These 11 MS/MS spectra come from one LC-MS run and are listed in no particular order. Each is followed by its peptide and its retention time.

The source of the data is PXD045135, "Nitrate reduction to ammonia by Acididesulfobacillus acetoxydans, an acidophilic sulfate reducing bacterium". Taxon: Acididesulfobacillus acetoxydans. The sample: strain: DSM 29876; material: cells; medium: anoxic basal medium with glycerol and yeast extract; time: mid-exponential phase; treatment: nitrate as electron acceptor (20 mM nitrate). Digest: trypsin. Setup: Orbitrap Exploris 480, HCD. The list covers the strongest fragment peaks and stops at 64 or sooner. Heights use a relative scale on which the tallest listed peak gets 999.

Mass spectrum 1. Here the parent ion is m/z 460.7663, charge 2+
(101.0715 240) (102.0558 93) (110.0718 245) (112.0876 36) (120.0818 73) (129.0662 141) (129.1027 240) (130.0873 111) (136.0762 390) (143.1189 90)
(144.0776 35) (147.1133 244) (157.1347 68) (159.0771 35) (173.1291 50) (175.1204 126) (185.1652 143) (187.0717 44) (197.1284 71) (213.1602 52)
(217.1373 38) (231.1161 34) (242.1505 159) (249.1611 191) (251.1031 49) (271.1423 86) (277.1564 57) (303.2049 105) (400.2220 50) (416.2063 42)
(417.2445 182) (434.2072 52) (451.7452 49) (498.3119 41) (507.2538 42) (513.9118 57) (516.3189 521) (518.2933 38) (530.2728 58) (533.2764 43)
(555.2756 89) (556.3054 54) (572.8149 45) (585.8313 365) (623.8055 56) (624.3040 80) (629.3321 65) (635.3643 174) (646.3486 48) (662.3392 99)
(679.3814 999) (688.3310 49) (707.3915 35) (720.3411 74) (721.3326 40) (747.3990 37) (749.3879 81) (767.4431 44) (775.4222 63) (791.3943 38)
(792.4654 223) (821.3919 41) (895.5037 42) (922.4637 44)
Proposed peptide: GALYVNGVK - 99%
Ions assigned:
y1 147.1133
y3 303.2049
y4 417.2445
y5 516.3189
y6 679.3814
y7 792.4654
b2 129.0662
b3 242.1505
y1-H2O 129.1027
y1-NH3 130.0873
y4-NH3 400.2220
a2 101.0715
internal LY-CO 249.1611
internal VNG 271.1423
internal LY 277.1564
internal YVNG 434.2072
imm Y 136.0762
RT (min): 13.6

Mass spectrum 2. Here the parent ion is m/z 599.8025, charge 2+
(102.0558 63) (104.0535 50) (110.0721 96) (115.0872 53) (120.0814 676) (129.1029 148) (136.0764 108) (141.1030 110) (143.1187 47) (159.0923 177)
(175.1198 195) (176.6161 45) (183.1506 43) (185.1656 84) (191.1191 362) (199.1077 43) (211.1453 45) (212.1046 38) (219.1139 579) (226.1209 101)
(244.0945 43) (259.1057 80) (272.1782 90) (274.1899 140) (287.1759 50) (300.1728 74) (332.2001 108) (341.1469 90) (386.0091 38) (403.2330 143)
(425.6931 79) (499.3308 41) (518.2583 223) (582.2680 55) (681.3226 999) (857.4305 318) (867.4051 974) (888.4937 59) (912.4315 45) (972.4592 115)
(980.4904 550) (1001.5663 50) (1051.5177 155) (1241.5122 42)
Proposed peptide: FALWYDEVR - 99%
Ions assigned:
y1 175.1198
y2 274.1899
y3 403.2330
y4 518.2583
y5 681.3226
y6 867.4051
y7 980.4904
y8 1051.5177
b2 219.1139
b3 332.2001
y6-NH3++ 425.6931
a2 191.1191
internal LW-CO 272.1782
internal LW 300.1728
imm E 102.0558
imm F 120.0814
imm Y 136.0764
imm W 159.0923
RT (min): 33.0

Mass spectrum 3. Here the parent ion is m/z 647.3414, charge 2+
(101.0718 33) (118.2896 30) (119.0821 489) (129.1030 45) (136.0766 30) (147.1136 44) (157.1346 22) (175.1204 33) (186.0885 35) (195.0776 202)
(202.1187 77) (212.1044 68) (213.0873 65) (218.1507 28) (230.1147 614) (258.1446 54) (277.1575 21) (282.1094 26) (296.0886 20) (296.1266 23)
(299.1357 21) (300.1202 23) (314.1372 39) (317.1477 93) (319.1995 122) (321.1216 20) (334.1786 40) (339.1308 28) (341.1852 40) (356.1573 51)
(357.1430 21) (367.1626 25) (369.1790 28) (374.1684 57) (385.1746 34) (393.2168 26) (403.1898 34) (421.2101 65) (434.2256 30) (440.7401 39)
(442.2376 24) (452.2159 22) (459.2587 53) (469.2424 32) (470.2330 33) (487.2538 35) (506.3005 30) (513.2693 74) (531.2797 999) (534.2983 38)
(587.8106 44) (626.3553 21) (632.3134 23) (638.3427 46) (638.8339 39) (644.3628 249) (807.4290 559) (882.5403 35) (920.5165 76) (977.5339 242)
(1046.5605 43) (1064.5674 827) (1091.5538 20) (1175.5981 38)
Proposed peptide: TQSGIYLPDTAK - 99%
Ions assigned:
y1 147.1136
y2 218.1507
y3 319.1995
y4 434.2256
y5 531.2797
y6 644.3628
y7 807.4290
y8 920.5165
y9 977.5339
y10 1064.5674
b2 230.1147
b3 317.1477
b4 374.1684
b5 487.2538
y1-H2O 129.1030
y5-H2O 513.2693
y6-H2O 626.3553
y10-H2O 1046.5605
y11-NH3 1175.5981
y11-H2O++ 587.8106
b2-H2O 212.1044
b2-NH3 213.0873
b3-H2O 299.1357
b3-NH3 300.1202
b4-H2O 356.1573
b4-NH3 357.1430
b5-H2O 469.2424
b6-H2O 632.3134
a2 202.1187
a5 459.2587
prec-NH3++ 638.8339
internal SGI 258.1446
internal IY 277.1575
internal PDT-H2O 296.1266
internal PDT 314.1372
internal GIY 334.1786
internal PDTA 385.1746
internal SGIY 421.2101
imm Q 101.0718
imm Y 136.0766
RT (min): 19.2

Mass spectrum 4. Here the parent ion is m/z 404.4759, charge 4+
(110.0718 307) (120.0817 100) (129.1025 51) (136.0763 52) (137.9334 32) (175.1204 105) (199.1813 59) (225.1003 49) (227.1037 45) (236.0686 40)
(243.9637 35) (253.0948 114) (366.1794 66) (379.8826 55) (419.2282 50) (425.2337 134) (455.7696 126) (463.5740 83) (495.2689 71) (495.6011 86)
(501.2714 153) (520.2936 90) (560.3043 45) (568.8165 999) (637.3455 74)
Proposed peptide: ILDHPEFGVLYRR - 99%
Ions assigned:
y1 175.1204
y7++ 455.7696
y8++ 520.2936
y9++ 568.8165
y10++ 637.3455
y10+++ 425.2337
y11+++ 463.5740
y12+++ 501.2714
y9-NH3++ 560.3043
a2 199.1813
internal DH-CO 225.1003
internal PE 227.1037
internal DH 253.0948
internal LDH 366.1794
imm H 110.0718
imm F 120.0817
imm Y 136.0763
RT (min): 23.5

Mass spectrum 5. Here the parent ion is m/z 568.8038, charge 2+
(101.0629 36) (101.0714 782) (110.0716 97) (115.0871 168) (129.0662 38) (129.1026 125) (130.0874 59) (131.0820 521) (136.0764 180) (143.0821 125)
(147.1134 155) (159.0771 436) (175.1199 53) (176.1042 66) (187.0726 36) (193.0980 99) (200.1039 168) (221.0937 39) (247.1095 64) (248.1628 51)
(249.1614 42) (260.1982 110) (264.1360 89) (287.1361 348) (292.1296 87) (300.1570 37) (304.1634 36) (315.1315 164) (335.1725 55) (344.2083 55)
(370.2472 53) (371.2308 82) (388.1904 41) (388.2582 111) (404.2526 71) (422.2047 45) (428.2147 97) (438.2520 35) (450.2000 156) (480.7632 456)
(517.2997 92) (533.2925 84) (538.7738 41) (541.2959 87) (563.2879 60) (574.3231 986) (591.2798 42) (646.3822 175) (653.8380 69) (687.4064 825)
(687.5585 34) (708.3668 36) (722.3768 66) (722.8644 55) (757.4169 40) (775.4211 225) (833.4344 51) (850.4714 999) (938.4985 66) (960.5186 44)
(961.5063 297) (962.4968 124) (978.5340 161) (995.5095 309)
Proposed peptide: SAQYLGEQLK - 99%
Ions assigned:
y1 147.1134
y2 260.1982
y3 388.2582
y4 517.2997
y5 574.3231
y6 687.4064
y6++ 344.2083
y7 850.4714
y8 978.5340
b2 159.0771
b3 287.1361
b4 450.2000
b5 563.2879
y1-H2O 129.1026
y1-NH3 130.0874
y3-H2O 370.2472
y3-NH3 371.2308
y8-H2O 960.5186
y8-NH3 961.5063
y8-H2O++ 480.7632
a2 131.0820
a4 422.2047
internal GE 187.0726
internal QY-CO 264.1360
internal QY 292.1296
internal LGE 300.1570
internal GEQ 315.1315
internal LGEQ 428.2147
imm Q 101.0714
imm Y 136.0764
Looks chimeric with: AAGYEIEGVTK, charge 2, m/z 569.30; its peaks: b2 143.0821, b3 200.1039, y2 248.1628, y4 404.2526, y5 533.2925, y6 646.3822, y7 775.4211, y9 995.5095
RT (min): 16.4

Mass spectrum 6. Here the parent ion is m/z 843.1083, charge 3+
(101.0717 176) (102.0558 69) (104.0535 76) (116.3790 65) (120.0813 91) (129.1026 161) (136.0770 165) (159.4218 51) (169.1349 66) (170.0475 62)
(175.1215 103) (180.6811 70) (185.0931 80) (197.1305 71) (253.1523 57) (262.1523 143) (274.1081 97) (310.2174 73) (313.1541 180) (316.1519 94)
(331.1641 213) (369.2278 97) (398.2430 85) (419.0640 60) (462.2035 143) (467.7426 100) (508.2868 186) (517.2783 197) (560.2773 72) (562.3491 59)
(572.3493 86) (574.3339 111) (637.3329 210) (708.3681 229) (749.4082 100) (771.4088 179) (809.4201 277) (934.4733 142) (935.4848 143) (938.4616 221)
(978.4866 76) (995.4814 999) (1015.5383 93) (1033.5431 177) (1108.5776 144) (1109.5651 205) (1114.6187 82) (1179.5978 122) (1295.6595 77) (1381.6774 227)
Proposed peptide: TTQMPVIYVISDALGETAEFVSR - 90%
Ions assigned:
y1 175.1215
y2 262.1523
y4 508.2868
y5 637.3329
y6 708.3681
y7 809.4201
y8 938.4616
y9 995.4814
y10 1108.5776
y11 1179.5978
y13 1381.6774
y17++ 935.4848
b3 331.1641
b4 462.2035
b7 771.4088
b8 934.4733
b9 1033.5431
b2-H2O 185.0931
b3-H2O 313.1541
b9-H2O 1015.5383
internal PV-CO 169.1349
internal PV 197.1305
internal ISD 316.1519
internal PVIYV 572.3493
imm Q 101.0717
imm E 102.0558
imm M 104.0535
imm F 120.0813
imm Y 136.0770
RT (min): 55.6

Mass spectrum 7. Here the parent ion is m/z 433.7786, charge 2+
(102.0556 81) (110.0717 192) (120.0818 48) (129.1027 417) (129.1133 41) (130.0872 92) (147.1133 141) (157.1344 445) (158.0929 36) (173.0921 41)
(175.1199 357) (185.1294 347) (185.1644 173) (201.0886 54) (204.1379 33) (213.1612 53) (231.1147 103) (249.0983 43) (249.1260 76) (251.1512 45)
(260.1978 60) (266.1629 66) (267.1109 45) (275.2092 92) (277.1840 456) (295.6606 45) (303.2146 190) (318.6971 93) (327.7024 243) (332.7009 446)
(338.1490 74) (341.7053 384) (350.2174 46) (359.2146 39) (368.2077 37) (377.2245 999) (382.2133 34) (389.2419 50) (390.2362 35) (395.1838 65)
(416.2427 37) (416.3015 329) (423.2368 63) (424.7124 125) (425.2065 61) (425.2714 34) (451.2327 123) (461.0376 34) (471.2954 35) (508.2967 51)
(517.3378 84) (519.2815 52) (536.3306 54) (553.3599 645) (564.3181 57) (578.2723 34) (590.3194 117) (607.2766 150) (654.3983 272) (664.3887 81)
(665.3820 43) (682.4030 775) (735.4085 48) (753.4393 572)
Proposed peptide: LVHKELK - 95%
Ions assigned:
y1 147.1133
y2 260.1978
y3 389.2419
y4 517.3378
y5 654.3983
y5++ 327.7024
b2 213.1612
b3 350.2174
y1-H2O 129.1027
y1-NH3 130.0872
y5-H2O++ 318.6971
a2 185.1644
imm E 102.0556
imm H 110.0717
RT (min): 5.3

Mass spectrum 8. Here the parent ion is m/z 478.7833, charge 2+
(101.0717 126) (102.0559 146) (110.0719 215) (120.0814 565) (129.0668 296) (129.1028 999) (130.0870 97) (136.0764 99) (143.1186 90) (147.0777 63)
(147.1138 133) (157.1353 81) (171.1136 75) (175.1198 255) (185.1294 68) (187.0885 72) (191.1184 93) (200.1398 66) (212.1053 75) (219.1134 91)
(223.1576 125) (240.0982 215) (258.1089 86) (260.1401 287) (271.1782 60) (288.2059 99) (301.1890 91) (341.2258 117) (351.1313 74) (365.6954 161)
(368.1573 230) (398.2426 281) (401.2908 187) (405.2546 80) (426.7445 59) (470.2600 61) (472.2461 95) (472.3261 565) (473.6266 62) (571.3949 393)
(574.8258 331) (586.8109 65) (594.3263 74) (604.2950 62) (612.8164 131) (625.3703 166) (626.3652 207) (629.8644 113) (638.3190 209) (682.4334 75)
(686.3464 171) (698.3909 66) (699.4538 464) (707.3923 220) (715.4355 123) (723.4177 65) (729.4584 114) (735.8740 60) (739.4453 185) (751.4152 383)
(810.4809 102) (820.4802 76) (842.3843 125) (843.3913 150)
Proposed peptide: EQQVALLR - 99%
Ions assigned:
y1 175.1198
y2 288.2059
y3 401.2908
y4 472.3261
y5 571.3949
y6 699.4538
b2 258.1089
y2-NH3 271.1782
y6-NH3 682.4334
y7-NH3 810.4809
b2-H2O 240.0982
b3-H2O 368.1573
a1 102.0559
imm Q 101.0717
RT (min): 16.2

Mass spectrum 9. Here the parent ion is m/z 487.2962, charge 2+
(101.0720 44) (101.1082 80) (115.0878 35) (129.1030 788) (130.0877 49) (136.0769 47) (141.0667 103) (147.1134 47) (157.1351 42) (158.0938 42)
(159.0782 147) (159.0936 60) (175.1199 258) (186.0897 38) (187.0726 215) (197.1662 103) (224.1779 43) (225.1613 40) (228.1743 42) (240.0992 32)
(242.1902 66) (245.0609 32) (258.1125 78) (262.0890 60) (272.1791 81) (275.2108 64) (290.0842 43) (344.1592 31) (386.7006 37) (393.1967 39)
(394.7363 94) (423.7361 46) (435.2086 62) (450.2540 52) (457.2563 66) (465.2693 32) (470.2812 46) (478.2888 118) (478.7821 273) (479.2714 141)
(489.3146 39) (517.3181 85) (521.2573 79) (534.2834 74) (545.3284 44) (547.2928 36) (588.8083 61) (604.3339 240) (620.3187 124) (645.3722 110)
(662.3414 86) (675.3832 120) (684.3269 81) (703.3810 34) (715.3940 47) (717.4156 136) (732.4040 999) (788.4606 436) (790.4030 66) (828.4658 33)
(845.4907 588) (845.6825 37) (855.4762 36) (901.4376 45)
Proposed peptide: KLSQQITR - 99%
Ions assigned:
y1 175.1199
y4 517.3181
y5 645.3722
y6 732.4040
y7 845.4907
b2 242.1902
y1-NH3 158.0938
y7-NH3 828.4658
b2-H2O 224.1779
b2-NH3 225.1613
a1 101.1082
prec-H2O++ 478.2888
prec-NH3++ 478.7821
internal SQQ 344.1592
imm Q 101.0720
RT (min): 6.0

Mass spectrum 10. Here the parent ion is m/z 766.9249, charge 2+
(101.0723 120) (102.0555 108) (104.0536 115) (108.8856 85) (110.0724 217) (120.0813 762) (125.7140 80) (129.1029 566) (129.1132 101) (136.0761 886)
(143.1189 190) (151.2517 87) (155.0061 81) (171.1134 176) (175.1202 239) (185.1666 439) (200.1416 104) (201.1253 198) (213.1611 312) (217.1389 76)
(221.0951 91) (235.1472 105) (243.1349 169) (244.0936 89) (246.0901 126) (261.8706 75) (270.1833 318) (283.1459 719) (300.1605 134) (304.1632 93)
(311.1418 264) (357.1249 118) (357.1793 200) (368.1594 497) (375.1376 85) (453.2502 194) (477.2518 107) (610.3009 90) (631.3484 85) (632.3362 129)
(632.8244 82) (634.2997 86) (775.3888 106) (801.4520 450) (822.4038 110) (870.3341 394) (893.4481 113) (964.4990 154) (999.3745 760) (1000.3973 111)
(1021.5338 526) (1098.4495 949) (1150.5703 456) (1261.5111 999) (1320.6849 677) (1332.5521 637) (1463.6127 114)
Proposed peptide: IVGLEGYGLEVVER - 99%
Ions assigned:
y1 175.1202
y2 304.1632
y5 631.3484
y7 801.4520
y9 1021.5338
y10 1150.5703
y11++ 632.3362
y12 1320.6849
b2 213.1611
b3 270.1833
a2 185.1666
internal GLEG 357.1793
imm E 102.0555
imm R 129.1132
imm Y 136.0761
RT (min): 33.2

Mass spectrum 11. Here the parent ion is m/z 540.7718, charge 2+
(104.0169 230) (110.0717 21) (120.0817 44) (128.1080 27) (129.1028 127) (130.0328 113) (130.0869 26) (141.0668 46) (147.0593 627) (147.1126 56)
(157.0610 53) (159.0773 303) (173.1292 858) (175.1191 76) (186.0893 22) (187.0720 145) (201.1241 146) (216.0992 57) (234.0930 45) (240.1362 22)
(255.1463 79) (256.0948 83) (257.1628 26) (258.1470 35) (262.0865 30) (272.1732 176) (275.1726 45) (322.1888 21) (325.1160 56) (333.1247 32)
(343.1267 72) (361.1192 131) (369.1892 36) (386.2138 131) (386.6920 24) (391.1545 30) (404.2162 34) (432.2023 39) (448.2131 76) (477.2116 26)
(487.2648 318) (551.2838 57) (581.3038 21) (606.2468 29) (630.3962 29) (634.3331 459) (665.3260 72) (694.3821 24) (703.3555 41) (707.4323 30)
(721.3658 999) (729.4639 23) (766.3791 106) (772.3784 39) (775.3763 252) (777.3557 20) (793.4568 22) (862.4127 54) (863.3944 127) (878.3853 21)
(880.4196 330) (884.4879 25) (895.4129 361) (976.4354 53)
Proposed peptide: SINTNFEQK - 99%
Ions assigned:
y1 147.1126
y2 275.1726
y3 404.2162
y4 551.2838
y5 665.3260
y6 766.3791
y7 880.4196
b2 201.1241
y1-H2O 129.1028
y1-NH3 130.0869
y2-H2O 257.1628
y2-NH3 258.1470
y7-H2O 862.4127
y7-NH3 863.3944
y7-NH3++ 432.2023
a2 173.1292
internal NTNF 477.2116
imm F 120.0817
RT (min): 12.2